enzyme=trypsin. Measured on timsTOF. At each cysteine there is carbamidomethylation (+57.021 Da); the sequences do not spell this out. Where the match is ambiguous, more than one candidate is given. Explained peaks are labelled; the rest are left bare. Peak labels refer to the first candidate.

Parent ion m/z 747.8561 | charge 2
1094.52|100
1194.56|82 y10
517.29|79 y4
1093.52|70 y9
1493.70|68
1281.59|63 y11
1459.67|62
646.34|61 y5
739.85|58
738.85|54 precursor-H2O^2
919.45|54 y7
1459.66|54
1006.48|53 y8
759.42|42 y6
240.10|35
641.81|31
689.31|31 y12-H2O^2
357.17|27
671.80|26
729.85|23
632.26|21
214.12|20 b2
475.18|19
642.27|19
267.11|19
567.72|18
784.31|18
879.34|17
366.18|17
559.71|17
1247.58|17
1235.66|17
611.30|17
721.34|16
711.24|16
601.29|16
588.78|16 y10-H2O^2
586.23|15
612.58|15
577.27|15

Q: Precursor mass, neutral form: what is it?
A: Result 1493.698 Da; calc: (m/z − 1.00728) × 2.

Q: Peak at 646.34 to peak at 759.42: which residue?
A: Measured gap 113.08 versus residue mass 113.08: a match to leucine or isoleucine (L/I).

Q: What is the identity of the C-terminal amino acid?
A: Lysine (K)

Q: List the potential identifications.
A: VNSTSSCIEQLEK
How sure: high

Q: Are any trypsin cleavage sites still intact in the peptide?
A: None present.

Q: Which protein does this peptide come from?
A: Huntingtin-interacting protein 1 (HIP1, F1MWF0), residues 662 to 674.